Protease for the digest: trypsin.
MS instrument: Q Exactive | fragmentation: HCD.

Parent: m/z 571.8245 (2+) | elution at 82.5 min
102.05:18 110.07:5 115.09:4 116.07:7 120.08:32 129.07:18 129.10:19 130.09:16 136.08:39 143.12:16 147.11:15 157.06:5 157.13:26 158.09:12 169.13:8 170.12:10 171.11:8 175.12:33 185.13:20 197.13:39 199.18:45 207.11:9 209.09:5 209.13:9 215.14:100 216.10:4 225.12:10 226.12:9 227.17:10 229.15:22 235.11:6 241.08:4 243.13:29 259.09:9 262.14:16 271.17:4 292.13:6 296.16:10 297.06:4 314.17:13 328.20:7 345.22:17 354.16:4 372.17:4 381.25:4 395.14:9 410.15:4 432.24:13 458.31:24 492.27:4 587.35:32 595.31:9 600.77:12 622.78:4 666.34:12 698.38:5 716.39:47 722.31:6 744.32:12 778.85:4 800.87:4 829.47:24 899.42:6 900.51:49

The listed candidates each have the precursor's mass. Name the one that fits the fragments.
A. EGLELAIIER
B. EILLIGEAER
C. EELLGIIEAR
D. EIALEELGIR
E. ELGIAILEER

Candidate D.

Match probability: 99%
Peak identities: 175.12 y1 | 345.22 y3 | 458.31 y4 | 587.35 y5 | 716.39 y6 | 829.47 y7 | 900.51 y8 | 243.13 b2 | 314.17 b3 | 158.09 y1-NH3 | 271.17 y2-NH3 | 328.20 y3-NH3 | 698.38 y6-H2O | 225.12 b2-H2O | 296.16 b3-H2O | 102.05 a1 | 215.14 a2 | 143.12 int. LG-CO | 157.13 int. IA-CO | 171.11 int. LG | 185.13 int. IA | 241.08 int. EE-H2O | 259.09 int. EE | 354.16 int. LEE-H2O | 372.17 int. LEE